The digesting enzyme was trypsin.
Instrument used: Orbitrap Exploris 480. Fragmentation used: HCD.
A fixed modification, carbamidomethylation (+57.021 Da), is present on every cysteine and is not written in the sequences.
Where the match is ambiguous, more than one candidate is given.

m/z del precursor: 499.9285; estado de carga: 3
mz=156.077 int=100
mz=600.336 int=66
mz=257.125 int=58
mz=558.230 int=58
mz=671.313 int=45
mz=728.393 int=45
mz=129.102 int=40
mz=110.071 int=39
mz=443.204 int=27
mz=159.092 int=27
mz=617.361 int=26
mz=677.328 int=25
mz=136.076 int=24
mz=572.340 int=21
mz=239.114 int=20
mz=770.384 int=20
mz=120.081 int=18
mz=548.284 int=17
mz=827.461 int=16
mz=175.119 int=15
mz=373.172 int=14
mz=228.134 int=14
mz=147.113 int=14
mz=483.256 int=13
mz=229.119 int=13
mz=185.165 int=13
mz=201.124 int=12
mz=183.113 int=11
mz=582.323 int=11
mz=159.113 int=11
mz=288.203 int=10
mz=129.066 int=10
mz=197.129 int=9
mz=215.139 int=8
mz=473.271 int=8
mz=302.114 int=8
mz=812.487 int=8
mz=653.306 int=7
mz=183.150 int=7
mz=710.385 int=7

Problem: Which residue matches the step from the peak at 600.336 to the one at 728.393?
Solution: The observed gap, 128.057, agrees with the residue mass of glutamine (Q), 128.059.

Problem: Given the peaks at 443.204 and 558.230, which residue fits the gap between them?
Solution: Observed 115.026, residue mass 115.027, matched to aspartate (D).

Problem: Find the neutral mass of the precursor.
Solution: M = (m/z − 1.00728) × 3 = 1496.764 Da.

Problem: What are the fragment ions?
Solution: y_1 (156.08), b_6 (600.34), y_2 (257.13), y_4 (558.23), y_5 (671.31), b_7 (728.39), imm. H (110.07), y_3 (443.20), imm. W (159.09), a_6 (572.34), y_2-H2O (239.11), y_6 (770.38), b_8 (827.46), int VGSE (373.17), int VQ (228.13), b_5-H2O (483.26), int EV (229.12), int EV-CO (201.12), b_6-H2O (582.32), y_2++ (129.07), int DW (302.11), y_5-H2O (653.31), b_7-H2O (710.39)

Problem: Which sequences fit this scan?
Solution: KVGSEVQVIDWTH - 99%

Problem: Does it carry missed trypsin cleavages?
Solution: 1 altogether: after K1.